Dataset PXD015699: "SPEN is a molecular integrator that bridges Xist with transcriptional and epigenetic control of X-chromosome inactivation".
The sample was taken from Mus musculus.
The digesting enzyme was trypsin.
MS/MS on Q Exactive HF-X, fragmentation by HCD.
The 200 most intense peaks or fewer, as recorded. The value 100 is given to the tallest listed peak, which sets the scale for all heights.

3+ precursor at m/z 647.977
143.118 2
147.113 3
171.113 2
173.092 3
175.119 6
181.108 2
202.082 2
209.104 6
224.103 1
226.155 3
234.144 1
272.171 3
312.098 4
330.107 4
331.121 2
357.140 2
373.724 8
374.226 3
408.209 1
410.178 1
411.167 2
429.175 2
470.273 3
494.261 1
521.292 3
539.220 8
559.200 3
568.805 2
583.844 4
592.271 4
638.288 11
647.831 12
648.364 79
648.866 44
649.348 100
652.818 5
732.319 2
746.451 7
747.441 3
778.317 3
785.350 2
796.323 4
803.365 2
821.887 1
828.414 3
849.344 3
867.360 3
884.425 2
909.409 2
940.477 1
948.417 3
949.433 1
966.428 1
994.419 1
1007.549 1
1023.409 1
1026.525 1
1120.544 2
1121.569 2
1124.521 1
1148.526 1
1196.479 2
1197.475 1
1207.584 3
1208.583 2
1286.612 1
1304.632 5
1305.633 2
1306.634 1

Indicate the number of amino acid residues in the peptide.
A total of 19 residues.

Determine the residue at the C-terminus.
Lysine, symbol K.

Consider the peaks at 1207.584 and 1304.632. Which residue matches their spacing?
The observed gap, 97.048, agrees with the residue mass of proline (P), 97.053.

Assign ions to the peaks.
147.113 → y1 +K
234.144 → y2 +S
408.209 → y4 +SS
521.292 → y5 +L
373.724 → y7++ +PK
1120.544 → y11
1207.584 → y12 +S
1304.632 → y13 +P
652.818 → y13++
209.104 → b2 +HA
410.178 → b4 +NS
539.220 → b5 +E
638.288 → b6 +V
994.419 → b10
1196.479 → b12 +SD
1286.612 → y13-H2O
181.108 → a2
966.428 → a10
202.082 → int(NS)
226.155 → int(PK)
357.140 → int(PSGD)
559.200 → int(PSGDSD)
374.226 → y7++ M+1
1197.475 → b12 M+1
1208.583 → y12 M+1
1305.633 → y13 M+1
1306.634 → y13 M+2

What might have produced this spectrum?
{"HANSEVPSGDSDPKLSSSK": "99%"}

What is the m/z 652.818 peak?
That's y13++ at m/z 652.818, in other words the last 13 residues (PSGDSDPKLSSSK), charge 2+.